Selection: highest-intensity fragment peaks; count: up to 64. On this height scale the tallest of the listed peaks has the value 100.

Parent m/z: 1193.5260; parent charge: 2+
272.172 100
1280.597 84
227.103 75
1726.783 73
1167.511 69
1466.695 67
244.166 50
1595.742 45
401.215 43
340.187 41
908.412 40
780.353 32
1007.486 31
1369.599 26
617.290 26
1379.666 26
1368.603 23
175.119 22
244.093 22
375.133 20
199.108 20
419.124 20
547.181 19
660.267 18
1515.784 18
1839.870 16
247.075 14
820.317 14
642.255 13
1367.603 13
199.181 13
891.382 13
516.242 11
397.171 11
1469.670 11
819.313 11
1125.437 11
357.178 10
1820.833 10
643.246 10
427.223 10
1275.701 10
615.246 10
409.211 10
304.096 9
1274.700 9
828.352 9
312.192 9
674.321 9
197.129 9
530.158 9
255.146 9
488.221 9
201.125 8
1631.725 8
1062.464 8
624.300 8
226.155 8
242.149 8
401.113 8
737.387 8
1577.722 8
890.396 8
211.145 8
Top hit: GDMDQIMESVLC[Carbamidomethyl]VQYTDEPR
Assignment confidence: 99%
Calculated monoisotopic mass: 2385.0287 Da
Mass error: +3.7 ppm
Intensity explained: 72%
Cleavages seen: 17 of 19
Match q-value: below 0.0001
Species: Mus musculus
Fragment ions:
272.172 100 = y2
1280.597 84 = y10
227.103 75 = int(EP)
1726.783 73 = y14
1167.511 69 = y9
1466.695 67 = y12
244.166 50 = ?
1595.742 45 = y13
401.215 43 = y3
340.187 41 = ?
908.412 40 = y7
780.353 32 = y6
1007.486 31 = y8
1369.599 26 = ?
617.290 26 = y5
1379.666 26 = y11
1368.603 23 = ?
175.119 22 = y1
244.093 22 = int(DQ)
375.133 20 = int(MDQ)
199.108 20 = int(EP-CO)
419.124 20 = b4
547.181 19 = b5
660.267 18 = b6
1515.784 18 = ?
1839.870 16 = y15
247.075 14 = int(DM)
820.317 14 = ?
642.255 13 = b6-H2O
1367.603 13 = ?
199.181 13 = ?
891.382 13 = y7-NH3
516.242 11 = y4
397.171 11 = ?
1469.670 11 = ?
819.313 11 = ?
1125.437 11 = ?
357.178 10 = int(DQI)
1820.833 10 = ?
643.246 10 = b6-NH3
427.223 10 = ?
1275.701 10 = ?
615.246 10 = ?
409.211 10 = ?
304.096 9 = b3
1274.700 9 = ?
828.352 9 = ?
312.192 9 = ?
674.321 9 = ?
197.129 9 = ?
530.158 9 = b5-NH3
255.146 9 = y2-NH3
488.221 9 = int(MDQI)
201.125 8 = ?
1631.725 8 = ?
1062.464 8 = ?
624.300 8 = ?
226.155 8 = ?
242.149 8 = int(QI)
401.113 8 = b4-H2O
737.387 8 = ?
1577.722 8 = y13-H2O
890.396 8 = y7-H2O
211.145 8 = ?

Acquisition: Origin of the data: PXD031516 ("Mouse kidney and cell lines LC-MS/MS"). In terms of species, the sample is from Mus musculus. Conditions of this sample: genotype: wild type. Proteins were proteolysed with trypsin. Spectra were acquired by HCD fragmentation.